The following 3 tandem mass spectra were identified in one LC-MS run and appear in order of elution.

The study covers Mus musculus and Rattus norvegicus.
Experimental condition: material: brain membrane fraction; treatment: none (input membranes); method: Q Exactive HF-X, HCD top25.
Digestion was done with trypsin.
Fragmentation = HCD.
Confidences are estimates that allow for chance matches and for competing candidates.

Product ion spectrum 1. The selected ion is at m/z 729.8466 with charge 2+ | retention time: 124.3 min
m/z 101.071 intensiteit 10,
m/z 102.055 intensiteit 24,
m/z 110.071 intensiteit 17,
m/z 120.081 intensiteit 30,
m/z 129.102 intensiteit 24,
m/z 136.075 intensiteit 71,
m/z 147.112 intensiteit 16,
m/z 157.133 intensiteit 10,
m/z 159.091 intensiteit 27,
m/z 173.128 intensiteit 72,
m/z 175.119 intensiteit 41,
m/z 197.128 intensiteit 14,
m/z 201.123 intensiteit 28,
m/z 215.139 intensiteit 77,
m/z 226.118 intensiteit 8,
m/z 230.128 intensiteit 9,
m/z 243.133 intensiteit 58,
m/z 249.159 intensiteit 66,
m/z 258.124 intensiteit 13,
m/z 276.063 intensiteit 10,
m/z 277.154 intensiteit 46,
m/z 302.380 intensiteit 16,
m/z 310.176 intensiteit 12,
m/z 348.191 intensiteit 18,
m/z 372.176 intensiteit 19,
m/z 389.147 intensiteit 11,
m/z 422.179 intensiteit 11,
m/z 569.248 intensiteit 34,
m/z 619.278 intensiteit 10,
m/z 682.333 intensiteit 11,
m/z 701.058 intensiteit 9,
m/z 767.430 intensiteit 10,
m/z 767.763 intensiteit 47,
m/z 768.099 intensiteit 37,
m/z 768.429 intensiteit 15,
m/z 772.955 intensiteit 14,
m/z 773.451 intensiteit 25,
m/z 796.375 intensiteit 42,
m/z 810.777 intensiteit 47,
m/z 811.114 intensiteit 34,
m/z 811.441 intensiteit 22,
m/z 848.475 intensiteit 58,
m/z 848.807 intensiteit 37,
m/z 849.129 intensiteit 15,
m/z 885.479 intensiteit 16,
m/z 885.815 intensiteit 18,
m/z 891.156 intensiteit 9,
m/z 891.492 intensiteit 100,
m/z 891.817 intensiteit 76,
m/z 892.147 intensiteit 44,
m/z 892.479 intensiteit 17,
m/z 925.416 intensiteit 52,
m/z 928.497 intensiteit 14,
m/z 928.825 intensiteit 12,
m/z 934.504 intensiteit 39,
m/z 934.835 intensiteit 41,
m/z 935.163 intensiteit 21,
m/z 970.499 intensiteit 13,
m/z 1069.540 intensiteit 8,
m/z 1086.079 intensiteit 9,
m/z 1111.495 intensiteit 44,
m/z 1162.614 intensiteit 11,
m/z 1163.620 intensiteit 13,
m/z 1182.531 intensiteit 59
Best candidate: LYAWENIFC(cam)SR
How sure: 99%
PTMs: carbamidomethylation on C9; Monoisotopic mass: 1457.6762 Da; Precursor error: +1.7 ppm; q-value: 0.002
Ion assignments:
m/z 101.071 intensiteit 10 = unknown,
m/z 102.055 intensiteit 24 = immonium E,
m/z 110.071 intensiteit 17 = unknown,
m/z 120.081 intensiteit 30 = immonium F,
m/z 129.102 intensiteit 24 = unknown,
m/z 136.075 intensiteit 71 = immonium Y,
m/z 147.112 intensiteit 16 = unknown,
m/z 157.133 intensiteit 10 = unknown,
m/z 159.091 intensiteit 27 = immonium W,
m/z 173.128 intensiteit 72 = unknown,
m/z 175.119 intensiteit 41 = y1,
m/z 197.128 intensiteit 14 = unknown,
m/z 201.123 intensiteit 28 = unknown,
m/z 215.139 intensiteit 77 = unknown,
m/z 226.118 intensiteit 8 = unknown,
m/z 230.128 intensiteit 9 = unknown,
m/z 243.133 intensiteit 58 = unknown,
m/z 249.159 intensiteit 66 = a2,
m/z 258.124 intensiteit 13 = unknown,
m/z 276.063 intensiteit 10 = unknown,
m/z 277.154 intensiteit 46 = b2,
m/z 302.380 intensiteit 16 = unknown,
m/z 310.176 intensiteit 12 = unknown,
m/z 348.191 intensiteit 18 = b3,
m/z 372.176 intensiteit 19 = unknown,
m/z 389.147 intensiteit 11 = unknown,
m/z 422.179 intensiteit 11 = y3,
m/z 569.248 intensiteit 34 = y4,
m/z 619.278 intensiteit 10 = unknown,
m/z 682.333 intensiteit 11 = y5,
m/z 701.058 intensiteit 9 = unknown,
m/z 767.430 intensiteit 10 = unknown,
m/z 767.763 intensiteit 47 = unknown,
m/z 768.099 intensiteit 37 = unknown,
m/z 768.429 intensiteit 15 = unknown,
m/z 772.955 intensiteit 14 = unknown,
m/z 773.451 intensiteit 25 = unknown,
m/z 796.375 intensiteit 42 = y6,
m/z 810.777 intensiteit 47 = unknown,
m/z 811.114 intensiteit 34 = unknown,
m/z 811.441 intensiteit 22 = unknown,
m/z 848.475 intensiteit 58 = unknown,
m/z 848.807 intensiteit 37 = unknown,
m/z 849.129 intensiteit 15 = unknown,
m/z 885.479 intensiteit 16 = unknown,
m/z 885.815 intensiteit 18 = unknown,
m/z 891.156 intensiteit 9 = unknown,
m/z 891.492 intensiteit 100 = unknown,
m/z 891.817 intensiteit 76 = unknown,
m/z 892.147 intensiteit 44 = unknown,
m/z 892.479 intensiteit 17 = unknown,
m/z 925.416 intensiteit 52 = y7,
m/z 928.497 intensiteit 14 = unknown,
m/z 928.825 intensiteit 12 = unknown,
m/z 934.504 intensiteit 39 = unknown,
m/z 934.835 intensiteit 41 = unknown,
m/z 935.163 intensiteit 21 = unknown,
m/z 970.499 intensiteit 13 = unknown,
m/z 1069.540 intensiteit 8 = unknown,
m/z 1086.079 intensiteit 9 = unknown,
m/z 1111.495 intensiteit 44 = y8,
m/z 1162.614 intensiteit 11 = unknown,
m/z 1163.620 intensiteit 13 = unknown,
m/z 1182.531 intensiteit 59 = y9

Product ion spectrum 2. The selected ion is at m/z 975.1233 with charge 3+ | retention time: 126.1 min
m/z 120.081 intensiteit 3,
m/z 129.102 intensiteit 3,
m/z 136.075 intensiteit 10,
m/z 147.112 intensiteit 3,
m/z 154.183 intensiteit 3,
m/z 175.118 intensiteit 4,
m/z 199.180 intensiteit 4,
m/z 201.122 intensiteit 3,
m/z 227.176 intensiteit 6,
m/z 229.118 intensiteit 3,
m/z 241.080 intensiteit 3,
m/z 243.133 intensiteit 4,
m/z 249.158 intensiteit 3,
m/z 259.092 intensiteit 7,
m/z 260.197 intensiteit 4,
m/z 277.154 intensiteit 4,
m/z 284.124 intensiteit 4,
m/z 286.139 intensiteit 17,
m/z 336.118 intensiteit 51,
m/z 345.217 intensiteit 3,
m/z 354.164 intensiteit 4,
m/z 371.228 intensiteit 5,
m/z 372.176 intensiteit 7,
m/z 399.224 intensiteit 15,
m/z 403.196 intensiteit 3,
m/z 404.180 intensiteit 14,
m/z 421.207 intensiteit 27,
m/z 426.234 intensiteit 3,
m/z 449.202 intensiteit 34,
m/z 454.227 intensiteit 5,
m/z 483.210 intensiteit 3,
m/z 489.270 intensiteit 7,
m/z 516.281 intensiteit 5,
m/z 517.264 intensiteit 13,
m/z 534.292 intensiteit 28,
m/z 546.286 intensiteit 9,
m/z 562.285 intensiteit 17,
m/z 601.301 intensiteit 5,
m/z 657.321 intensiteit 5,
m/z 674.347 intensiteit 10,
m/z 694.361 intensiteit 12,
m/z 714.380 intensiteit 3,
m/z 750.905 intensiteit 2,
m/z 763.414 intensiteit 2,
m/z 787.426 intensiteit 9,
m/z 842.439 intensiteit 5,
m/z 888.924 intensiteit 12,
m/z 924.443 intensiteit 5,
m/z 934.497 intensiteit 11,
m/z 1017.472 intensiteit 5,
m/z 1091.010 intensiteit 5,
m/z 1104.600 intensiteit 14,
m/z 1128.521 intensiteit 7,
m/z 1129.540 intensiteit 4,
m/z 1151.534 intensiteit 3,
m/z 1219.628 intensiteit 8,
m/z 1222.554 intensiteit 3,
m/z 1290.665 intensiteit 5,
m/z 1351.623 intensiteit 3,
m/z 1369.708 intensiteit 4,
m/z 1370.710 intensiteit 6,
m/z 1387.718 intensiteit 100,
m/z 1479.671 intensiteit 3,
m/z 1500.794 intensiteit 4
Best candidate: EELEELFADAPSLGAEAGDTDMSIEKR
How sure: 90%
PTMs: none; Monoisotopic mass: 2922.3441 Da; Precursor error: +1.4 ppm; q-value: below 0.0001
Ion assignments:
m/z 120.081 intensiteit 3 = immonium F,
m/z 129.102 intensiteit 3 = unknown,
m/z 136.075 intensiteit 10 = unknown,
m/z 147.112 intensiteit 3 = unknown,
m/z 154.183 intensiteit 3 = unknown,
m/z 175.118 intensiteit 4 = y1,
m/z 199.180 intensiteit 4 = unknown,
m/z 201.122 intensiteit 3 = unknown,
m/z 227.176 intensiteit 6 = unknown,
m/z 229.118 intensiteit 3 = unknown,
m/z 241.080 intensiteit 3 = b2-18,
m/z 243.133 intensiteit 4 = unknown,
m/z 249.158 intensiteit 3 = unknown,
m/z 259.092 intensiteit 7 = b2,
m/z 260.197 intensiteit 4 = unknown,
m/z 277.154 intensiteit 4 = unknown,
m/z 284.124 intensiteit 4 = unknown,
m/z 286.139 intensiteit 17 = unknown,
m/z 336.118 intensiteit 51 = unknown,
m/z 345.217 intensiteit 3 = unknown,
m/z 354.164 intensiteit 4 = b3-18,
m/z 371.228 intensiteit 5 = unknown,
m/z 372.176 intensiteit 7 = b3,
m/z 399.224 intensiteit 15 = unknown,
m/z 403.196 intensiteit 3 = unknown,
m/z 404.180 intensiteit 14 = unknown,
m/z 421.207 intensiteit 27 = unknown,
m/z 426.234 intensiteit 3 = unknown,
m/z 449.202 intensiteit 34 = unknown,
m/z 454.227 intensiteit 5 = unknown,
m/z 483.210 intensiteit 3 = b4-18,
m/z 489.270 intensiteit 7 = unknown,
m/z 516.281 intensiteit 5 = unknown,
m/z 517.264 intensiteit 13 = unknown,
m/z 534.292 intensiteit 28 = unknown,
m/z 546.286 intensiteit 9 = unknown,
m/z 562.285 intensiteit 17 = unknown,
m/z 601.301 intensiteit 5 = unknown,
m/z 657.321 intensiteit 5 = unknown,
m/z 674.347 intensiteit 10 = unknown,
m/z 694.361 intensiteit 12 = unknown,
m/z 714.380 intensiteit 3 = unknown,
m/z 750.905 intensiteit 2 = unknown,
m/z 763.414 intensiteit 2 = y6,
m/z 787.426 intensiteit 9 = unknown,
m/z 842.439 intensiteit 5 = unknown,
m/z 888.924 intensiteit 12 = y17^2,
m/z 924.443 intensiteit 5 = y18^2,
m/z 934.497 intensiteit 11 = unknown,
m/z 1017.472 intensiteit 5 = y20^2,
m/z 1091.010 intensiteit 5 = y21^2,
m/z 1104.600 intensiteit 14 = unknown,
m/z 1128.521 intensiteit 7 = unknown,
m/z 1129.540 intensiteit 4 = unknown,
m/z 1151.534 intensiteit 3 = y10,
m/z 1219.628 intensiteit 8 = unknown,
m/z 1222.554 intensiteit 3 = unknown,
m/z 1290.665 intensiteit 5 = unknown,
m/z 1351.623 intensiteit 3 = y12,
m/z 1369.708 intensiteit 4 = unknown,
m/z 1370.710 intensiteit 6 = unknown,
m/z 1387.718 intensiteit 100 = unknown,
m/z 1479.671 intensiteit 3 = y14,
m/z 1500.794 intensiteit 4 = unknown

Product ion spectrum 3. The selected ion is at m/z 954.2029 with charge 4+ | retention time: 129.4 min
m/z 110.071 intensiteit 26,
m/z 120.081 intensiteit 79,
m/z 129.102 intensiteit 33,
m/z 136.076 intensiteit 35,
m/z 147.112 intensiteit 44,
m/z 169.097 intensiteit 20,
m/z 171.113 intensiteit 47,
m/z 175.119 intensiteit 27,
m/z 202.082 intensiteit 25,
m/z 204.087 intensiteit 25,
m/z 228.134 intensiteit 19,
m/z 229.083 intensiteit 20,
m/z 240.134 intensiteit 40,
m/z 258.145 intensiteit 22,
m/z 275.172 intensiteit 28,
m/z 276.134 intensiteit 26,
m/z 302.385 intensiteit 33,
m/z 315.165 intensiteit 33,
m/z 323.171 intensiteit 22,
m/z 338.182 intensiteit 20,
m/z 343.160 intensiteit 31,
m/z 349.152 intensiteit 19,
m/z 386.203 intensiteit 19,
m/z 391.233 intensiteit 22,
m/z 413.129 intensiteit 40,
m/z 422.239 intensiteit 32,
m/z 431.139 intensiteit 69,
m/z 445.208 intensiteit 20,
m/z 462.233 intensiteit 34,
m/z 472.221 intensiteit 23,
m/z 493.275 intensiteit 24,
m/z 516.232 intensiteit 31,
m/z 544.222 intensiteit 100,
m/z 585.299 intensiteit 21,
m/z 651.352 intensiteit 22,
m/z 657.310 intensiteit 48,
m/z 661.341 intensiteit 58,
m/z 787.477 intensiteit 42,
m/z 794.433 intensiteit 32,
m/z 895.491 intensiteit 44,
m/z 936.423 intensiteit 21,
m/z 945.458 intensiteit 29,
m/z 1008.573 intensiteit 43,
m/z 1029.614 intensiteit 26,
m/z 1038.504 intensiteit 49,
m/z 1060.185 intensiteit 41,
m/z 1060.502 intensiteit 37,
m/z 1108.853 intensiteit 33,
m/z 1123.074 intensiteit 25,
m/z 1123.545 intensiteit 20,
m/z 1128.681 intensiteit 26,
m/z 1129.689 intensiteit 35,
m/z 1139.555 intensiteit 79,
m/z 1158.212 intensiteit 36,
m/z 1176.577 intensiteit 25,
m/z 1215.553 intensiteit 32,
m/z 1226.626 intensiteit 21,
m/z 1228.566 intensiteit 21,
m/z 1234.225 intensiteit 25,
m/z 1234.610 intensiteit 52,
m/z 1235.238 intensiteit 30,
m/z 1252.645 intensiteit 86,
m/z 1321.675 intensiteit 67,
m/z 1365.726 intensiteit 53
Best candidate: LGGDFFTDEDEHVIQHC(cam)FHYTGTVLTSTLAFQK
How sure: 90%
PTMs: carbamidomethylation on C17; Monoisotopic mass: 3812.7781 Da; Precursor error: +1.2 ppm; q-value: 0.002
Ion assignments:
m/z 110.071 intensiteit 26 = immonium H,
m/z 120.081 intensiteit 79 = immonium F,
m/z 129.102 intensiteit 33 = y1-18,
m/z 136.076 intensiteit 35 = immonium Y,
m/z 147.112 intensiteit 44 = y1,
m/z 169.097 intensiteit 20 = unknown,
m/z 171.113 intensiteit 47 = b2,
m/z 175.119 intensiteit 27 = unknown,
m/z 202.082 intensiteit 25 = unknown,
m/z 204.087 intensiteit 25 = unknown,
m/z 228.134 intensiteit 19 = b3,
m/z 229.083 intensiteit 20 = unknown,
m/z 240.134 intensiteit 40 = unknown,
m/z 258.145 intensiteit 22 = y2-17,
m/z 275.172 intensiteit 28 = y2,
m/z 276.134 intensiteit 26 = unknown,
m/z 302.385 intensiteit 33 = unknown,
m/z 315.165 intensiteit 33 = a4,
m/z 323.171 intensiteit 22 = unknown,
m/z 338.182 intensiteit 20 = unknown,
m/z 343.160 intensiteit 31 = b4,
m/z 349.152 intensiteit 19 = unknown,
m/z 386.203 intensiteit 19 = unknown,
m/z 391.233 intensiteit 22 = unknown,
m/z 413.129 intensiteit 40 = unknown,
m/z 422.239 intensiteit 32 = y3,
m/z 431.139 intensiteit 69 = unknown,
m/z 445.208 intensiteit 20 = unknown,
m/z 462.233 intensiteit 34 = unknown,
m/z 472.221 intensiteit 23 = b5-18,
m/z 493.275 intensiteit 24 = y4,
m/z 516.232 intensiteit 31 = unknown,
m/z 544.222 intensiteit 100 = unknown,
m/z 585.299 intensiteit 21 = unknown,
m/z 651.352 intensiteit 22 = unknown,
m/z 657.310 intensiteit 48 = unknown,
m/z 661.341 intensiteit 58 = unknown,
m/z 787.477 intensiteit 42 = unknown,
m/z 794.433 intensiteit 32 = y7,
m/z 895.491 intensiteit 44 = y8,
m/z 936.423 intensiteit 21 = unknown,
m/z 945.458 intensiteit 29 = unknown,
m/z 1008.573 intensiteit 43 = y9,
m/z 1029.614 intensiteit 26 = unknown,
m/z 1038.504 intensiteit 49 = unknown,
m/z 1060.185 intensiteit 41 = unknown,
m/z 1060.502 intensiteit 37 = unknown,
m/z 1108.853 intensiteit 33 = y28^3,
m/z 1123.074 intensiteit 25 = unknown,
m/z 1123.545 intensiteit 20 = unknown,
m/z 1128.681 intensiteit 26 = unknown,
m/z 1129.689 intensiteit 35 = unknown,
m/z 1139.555 intensiteit 79 = unknown,
m/z 1158.212 intensiteit 36 = unknown,
m/z 1176.577 intensiteit 25 = y20^2,
m/z 1215.553 intensiteit 32 = unknown,
m/z 1226.626 intensiteit 21 = unknown,
m/z 1228.566 intensiteit 21 = unknown,
m/z 1234.225 intensiteit 25 = y32^3,
m/z 1234.610 intensiteit 52 = unknown,
m/z 1235.238 intensiteit 30 = unknown,
m/z 1252.645 intensiteit 86 = unknown,
m/z 1321.675 intensiteit 67 = unknown,
m/z 1365.726 intensiteit 53 = unknown